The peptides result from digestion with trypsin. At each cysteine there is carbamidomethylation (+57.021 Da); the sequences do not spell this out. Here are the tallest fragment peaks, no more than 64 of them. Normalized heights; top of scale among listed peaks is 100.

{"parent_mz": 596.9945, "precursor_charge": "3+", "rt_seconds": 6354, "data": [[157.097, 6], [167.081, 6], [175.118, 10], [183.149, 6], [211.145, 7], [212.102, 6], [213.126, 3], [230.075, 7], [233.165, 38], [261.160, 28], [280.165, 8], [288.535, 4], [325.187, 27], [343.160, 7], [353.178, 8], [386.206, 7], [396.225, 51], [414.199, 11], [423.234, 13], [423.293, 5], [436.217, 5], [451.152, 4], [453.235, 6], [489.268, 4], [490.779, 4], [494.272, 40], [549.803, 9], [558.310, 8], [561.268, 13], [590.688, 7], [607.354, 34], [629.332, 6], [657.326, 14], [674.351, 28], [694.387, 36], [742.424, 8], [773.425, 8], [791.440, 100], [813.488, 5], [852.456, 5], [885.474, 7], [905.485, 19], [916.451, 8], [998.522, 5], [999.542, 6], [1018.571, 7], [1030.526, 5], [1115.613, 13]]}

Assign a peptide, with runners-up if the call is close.
LFIDNAPLNPSIATFR, 0.99

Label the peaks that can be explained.
175.118 is y1 | 183.149 is int(PL-28) | 211.145 is int(PL) | 212.102 is int(NP) | 230.075 is int(DN) | 233.165 is a2 | 261.160 is b2 | 325.187 is int(PLN) | 343.160 is int(IDN) | 396.225 is y7^2+ | 414.199 is int(IDNA) | 423.234 is y3 | 489.268 is b4 | 494.272 is y4 | 549.803 is y10-17^2+ | 558.310 is y10^2+ | 607.354 is y5 | 657.326 is b6-17 | 674.351 is b6 | 694.387 is y6 | 773.425 is y7-18 | 791.440 is y7 | 905.485 is y8 | 998.522 is b9 | 1018.571 is y9 | 1115.613 is y10

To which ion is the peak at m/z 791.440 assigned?
The ion observed at m/z 791.440 is y7. It represents the last 7 residues (PSIATFR), charge 1+.